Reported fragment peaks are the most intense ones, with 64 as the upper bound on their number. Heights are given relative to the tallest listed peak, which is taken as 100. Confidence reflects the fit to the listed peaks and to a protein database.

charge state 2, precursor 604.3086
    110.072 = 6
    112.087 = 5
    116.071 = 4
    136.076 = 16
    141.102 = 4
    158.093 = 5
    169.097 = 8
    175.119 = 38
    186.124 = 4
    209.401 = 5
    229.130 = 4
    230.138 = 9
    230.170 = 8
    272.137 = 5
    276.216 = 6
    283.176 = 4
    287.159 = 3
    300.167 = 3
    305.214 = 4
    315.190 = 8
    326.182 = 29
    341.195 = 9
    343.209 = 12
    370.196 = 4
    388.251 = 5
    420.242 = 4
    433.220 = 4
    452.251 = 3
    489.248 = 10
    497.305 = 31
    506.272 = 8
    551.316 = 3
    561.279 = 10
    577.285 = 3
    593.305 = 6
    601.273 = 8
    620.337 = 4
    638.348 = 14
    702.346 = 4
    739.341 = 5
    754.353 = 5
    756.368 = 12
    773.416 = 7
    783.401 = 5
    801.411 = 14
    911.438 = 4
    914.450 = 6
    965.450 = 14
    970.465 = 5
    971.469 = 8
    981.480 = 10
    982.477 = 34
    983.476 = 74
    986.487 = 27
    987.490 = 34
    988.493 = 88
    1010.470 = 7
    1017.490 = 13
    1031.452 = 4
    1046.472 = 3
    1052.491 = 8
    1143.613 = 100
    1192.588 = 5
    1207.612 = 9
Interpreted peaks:
175.12: y1 +R
343.21: y3 +PA
506.27: y4 +Y
593.31: y5 +S
756.37: y6 +Y
452.25: b1 +[+304.2071]-M[+15.9949]
702.35: b3 +YS
158.09: y1-17
229.13: y2-17
326.18: y3-17
489.25: y4-17
739.34: y6-17
551.32: b2-64
638.35: b3-64
801.41: b4-64
1207.61: prec
112.09: imm. R-17
136.08: imm. Y
305.21: intact tag
Leading candidate: [+304.2071]-M[+15.9949]YSYPAR (prob. 99%)
Modifications: a TMTpro tag on the N-terminus and oxidation on M1; Elemental formula: C48[13C]7H83N11[15N]2O15S; Precursor error: -0.1 ppm; Bond coverage: 5 of 6; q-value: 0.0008; Protein's organism: Homo sapiens; Measured neutral mass: 1206.603 Da; Order not shown by the fragments: P5-A6

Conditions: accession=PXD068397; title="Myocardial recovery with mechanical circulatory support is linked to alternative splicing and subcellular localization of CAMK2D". Material from Homo sapiens was analysed. The peptides result from digestion with trypsin. MS/MS acquired on Q Exactive HF-X. Multiply charged fragments may be listed at their singly charged m/z, since the data were charge-deconvoluted.